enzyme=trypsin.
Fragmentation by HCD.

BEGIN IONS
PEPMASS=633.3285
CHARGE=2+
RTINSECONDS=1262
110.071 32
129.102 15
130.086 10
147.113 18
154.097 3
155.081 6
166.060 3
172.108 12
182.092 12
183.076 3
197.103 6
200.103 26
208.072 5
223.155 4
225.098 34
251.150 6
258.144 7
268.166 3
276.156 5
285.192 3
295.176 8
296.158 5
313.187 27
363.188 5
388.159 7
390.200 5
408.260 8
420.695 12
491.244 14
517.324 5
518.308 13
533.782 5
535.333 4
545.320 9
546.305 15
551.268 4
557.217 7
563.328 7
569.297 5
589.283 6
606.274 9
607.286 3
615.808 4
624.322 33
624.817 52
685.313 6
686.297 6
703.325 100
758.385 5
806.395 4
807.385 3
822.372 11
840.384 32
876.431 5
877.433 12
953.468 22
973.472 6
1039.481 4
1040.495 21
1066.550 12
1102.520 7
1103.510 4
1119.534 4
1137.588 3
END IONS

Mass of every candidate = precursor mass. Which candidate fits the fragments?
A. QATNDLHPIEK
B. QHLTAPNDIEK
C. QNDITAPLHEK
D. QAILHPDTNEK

QAILHPDTNEK, labeled D. Looking at matched b and y ions, we get 9 for A, 6 for B, 5 for C and 17 for D.

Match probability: 99%
Fragment assignments: {"147.11": "y1", "276.16": "y2", "390.20": "y3", "491.24": "y4", "606.27": "y5", "703.33": "y6", "840.38": "y7", "420.70": "y7(2+)", "953.47": "y8", "1066.55": "y9", "533.78": "y9(2+)", "1137.59": "y10", "569.30": "y10(2+)", "200.10": "b2", "313.19": "b3", "563.33": "b5", "1119.53": "b10", "129.10": "y1-H2O", "130.09": "y1-NH3", "258.14": "y2-H2O", "685.31": "y6-H2O", "686.30": "y6-NH3", "822.37": "y7-H2O", "182.09": "b2-H2O", "183.08": "b2-NH3", "295.18": "b3-H2O", "296.16": "b3-NH3", "408.26": "b4-H2O", "545.32": "b5-H2O", "546.31": "b5-NH3", "758.39": "b7-NH3", "973.47": "b9-NH3", "1102.52": "b10-NH3", "551.27": "b10-H2O(2+)", "172.11": "a2", "285.19": "a3", "535.33": "a5", "624.32": "parent-H2O(2+)", "624.82": "parent-NH3(2+)", "223.16": "int LH-CO", "251.15": "int LH", "557.22": "int PDTNE", "110.07": "imm H"}